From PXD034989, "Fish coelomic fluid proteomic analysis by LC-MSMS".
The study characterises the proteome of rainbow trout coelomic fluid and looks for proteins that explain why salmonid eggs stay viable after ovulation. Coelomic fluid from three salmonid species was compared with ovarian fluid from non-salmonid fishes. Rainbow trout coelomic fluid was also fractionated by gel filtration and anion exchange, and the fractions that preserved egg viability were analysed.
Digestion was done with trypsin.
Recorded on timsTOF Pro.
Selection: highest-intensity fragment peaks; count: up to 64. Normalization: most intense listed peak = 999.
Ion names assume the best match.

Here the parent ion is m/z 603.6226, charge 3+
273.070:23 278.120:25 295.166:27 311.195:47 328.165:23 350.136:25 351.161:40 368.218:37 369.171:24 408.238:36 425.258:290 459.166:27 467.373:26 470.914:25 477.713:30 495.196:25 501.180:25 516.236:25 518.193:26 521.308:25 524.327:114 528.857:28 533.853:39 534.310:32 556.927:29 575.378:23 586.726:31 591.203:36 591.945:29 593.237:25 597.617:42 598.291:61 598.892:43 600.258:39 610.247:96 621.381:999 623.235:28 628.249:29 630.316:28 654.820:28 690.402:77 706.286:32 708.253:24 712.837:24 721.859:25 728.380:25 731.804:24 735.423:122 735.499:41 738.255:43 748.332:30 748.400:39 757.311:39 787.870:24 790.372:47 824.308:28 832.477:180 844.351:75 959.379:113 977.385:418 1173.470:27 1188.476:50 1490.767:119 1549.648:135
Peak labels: 425.258 = y3 +IHR | 524.327 = y4 +V | 621.381 = y5 +P | 311.195 = y5++ | 735.423 = y6 +N | 368.218 = y6++ | 832.477 = y7 +P | 369.171 = b3 +(pyro)-QKE | 628.249 = b6 +DGS | 977.385 = b9 +FSD | 1188.476 = b11 +PN | 408.238 = y3-NH3 | 654.820 = y12-NH3++ | 351.161 = b3-H2O | 610.247 = b6-H2O | 757.311 = b7-H2O | 844.351 = b8-H2O | 959.379 = b9-H2O | 600.258 = a6 | 597.617 = precursor-H2O+++ | 350.136 = internal FSD | 521.308 = internal PNPVI
Peptide: (pyro)-QKEDGSFSDPNPVIHR
Certainty: 90%
Mods: cyclisation to pyroglutamate on the N-terminus; Chemical formula: C78H117N23O27; Backbone bonds with an ion: 7 of 15; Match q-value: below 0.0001; Order taken from the database: Q1-E3, D4-S6, F7-D9, I14-R16